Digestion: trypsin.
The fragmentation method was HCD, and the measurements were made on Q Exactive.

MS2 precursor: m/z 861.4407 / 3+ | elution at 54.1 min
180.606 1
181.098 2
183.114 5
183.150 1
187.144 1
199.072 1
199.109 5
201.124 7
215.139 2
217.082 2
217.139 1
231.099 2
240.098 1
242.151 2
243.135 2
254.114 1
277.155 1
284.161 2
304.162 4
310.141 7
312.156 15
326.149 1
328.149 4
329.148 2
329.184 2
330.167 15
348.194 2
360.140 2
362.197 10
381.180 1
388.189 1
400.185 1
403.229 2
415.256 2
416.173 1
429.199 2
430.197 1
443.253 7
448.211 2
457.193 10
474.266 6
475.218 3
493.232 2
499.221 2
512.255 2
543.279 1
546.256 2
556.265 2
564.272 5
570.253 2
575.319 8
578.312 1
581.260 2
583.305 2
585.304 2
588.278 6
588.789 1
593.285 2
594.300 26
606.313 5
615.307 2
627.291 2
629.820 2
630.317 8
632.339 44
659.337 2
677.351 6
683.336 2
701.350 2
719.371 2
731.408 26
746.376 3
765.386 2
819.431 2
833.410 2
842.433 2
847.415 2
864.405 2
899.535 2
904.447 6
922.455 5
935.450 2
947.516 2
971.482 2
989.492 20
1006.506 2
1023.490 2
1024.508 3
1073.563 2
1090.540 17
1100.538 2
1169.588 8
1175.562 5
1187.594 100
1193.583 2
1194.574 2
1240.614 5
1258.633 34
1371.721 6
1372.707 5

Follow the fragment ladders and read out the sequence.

The precursor has m/z 861.4407 and charge 3+, which gives a neutral mass of 2581.300 Da.

y series (read from the C-terminus; start 19.018, water plus a proton):
y2 304.162: +285.144 = a gap that fits E + R, or V + W (order open)
y3 403.229: +99.067 = V
y4 474.266: +71.037 = A
y5 575.319: +101.053 = T
y6 632.339: +57.020 = G
y7 731.408: +99.069 = V
y9 989.492: +258.084 = tentatively E + E
y10 1090.540: +101.048 = T
y11 1187.594: +97.054 = P
y12 1258.633: +71.039 = A
y13 1371.721: +113.088 = L/I
Remainder from the last y ion to MH+: 1210.59 = an unresolved gap

b ladder, starting at 1.007 for a proton, read from the N-terminus:
b2 201.124: +200.117 = a gap that fits L/I + S, or T + V (order open)
b3 330.167: +129.043 = E
b4 443.253: +113.086 = L/I
b5 606.313: +163.060 = Y
b6 677.351: +71.038 = A
b ion 922.455: +245.104 = an unresolved gap

The complement of y 1371.721 lies 289.14 from b 922.455: an unresolved gap

Reading, N- to C-terminus: <200.117>ELYA<245.104><289.14>LAPT<258.084>VGTAV<285.144> (unresolved stretches are given as masses). L is written for L/I.

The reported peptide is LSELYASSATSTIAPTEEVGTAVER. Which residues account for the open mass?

LS accounts for the 200.117 gap (calc. 200.116).
SSA accounts for the 245.104 gap (calc. 245.101).
TST accounts for the 289.14 gap (calc. 289.127).
EE accounts for the 258.084 gap (calc. 258.085).
ER accounts for the 285.144 gap (calc. 285.144).
Its calculated mass is 2581.276 Da, and the precursor gives 2581.300.

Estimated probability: 0.99
Ion assignments: internal-PT-H2O (181.098), b2-H2O (183.114), internal-TI-CO (187.144), internal-SE-H2O (199.072), internal-PT (199.109), b2 (201.124), internal-TI (215.139), internal-SE (217.082), internal-TE (231.099), internal-EL (243.135), internal-LY (277.155), y2 (304.162), internal-PTE-H2O (310.141), b3-H2O (312.156), internal-PTE (328.149), internal-VGTA (329.184), b3 (330.167), internal-LYA (348.194), internal-TEE (360.140), y3 (403.229), a4 (415.256), b4 (443.253), internal-PTEE (457.193), y4 (474.266), internal-SELY (493.232), internal-PTEEV (556.265), y5 (575.319), y11 2+ (594.300), b5 (606.313), y6-NH3 (615.307), y12 2+ (629.820), y6 (632.339), b6-H2O (659.337), b6 (677.351), y7 (731.408), b7-H2O (746.376), b8-H2O (833.410), y8-H2O (842.433), b9-H2O (904.447), b9 (922.455), y9-H2O (971.482), y9 (989.492), y10 (1090.540), y11-H2O (1169.588), y11 (1187.594), b12-H2O (1193.583), y12-H2O (1240.614), y12 (1258.633), y13 (1371.721)